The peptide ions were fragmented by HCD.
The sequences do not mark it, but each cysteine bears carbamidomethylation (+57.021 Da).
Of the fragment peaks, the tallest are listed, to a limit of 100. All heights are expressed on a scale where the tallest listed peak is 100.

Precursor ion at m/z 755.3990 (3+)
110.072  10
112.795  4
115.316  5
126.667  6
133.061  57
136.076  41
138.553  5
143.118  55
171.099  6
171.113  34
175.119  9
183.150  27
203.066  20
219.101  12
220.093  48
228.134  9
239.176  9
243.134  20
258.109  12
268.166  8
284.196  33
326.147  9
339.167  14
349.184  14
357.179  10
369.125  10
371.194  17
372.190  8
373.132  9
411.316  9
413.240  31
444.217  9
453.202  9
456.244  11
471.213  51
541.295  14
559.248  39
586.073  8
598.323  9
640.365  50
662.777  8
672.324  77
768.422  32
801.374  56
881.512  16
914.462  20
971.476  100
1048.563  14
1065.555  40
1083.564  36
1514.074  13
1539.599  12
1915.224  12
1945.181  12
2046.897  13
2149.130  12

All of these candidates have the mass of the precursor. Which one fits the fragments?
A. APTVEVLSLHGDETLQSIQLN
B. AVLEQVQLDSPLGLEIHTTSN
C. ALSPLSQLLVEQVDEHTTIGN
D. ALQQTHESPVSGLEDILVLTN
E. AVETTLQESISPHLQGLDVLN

AVLEQVQLDSPLGLEIHTTSN, labeled B. b and y ions that find a matching peak: 2 for A, 15 for B, 1 for C, 1 for D and 2 for E.

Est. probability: 99%
Assignments: {"y1": 133.061, "y2": 220.093, "y5": 559.248, "y6": 672.324, "y7": 801.374, "y8": 914.462, "y9": 971.476, "b2": 171.113, "b3": 284.196, "b4": 413.240, "b5": 541.295, "b6": 640.365, "b7": 768.422, "b8": 881.512, "b10": 1083.564, "y2-NH3": 203.066, "b10-H2O": 1065.555, "a2": 143.118, "QV internal": 228.134, "LE internal": 243.134, "EQ internal": 258.109, "PLG internal": 268.166, "EQV-H2O internal": 339.167, "EQV internal": 357.179, "LEQ internal": 371.194, "VQLD internal": 456.244, "Imm-H": 110.072}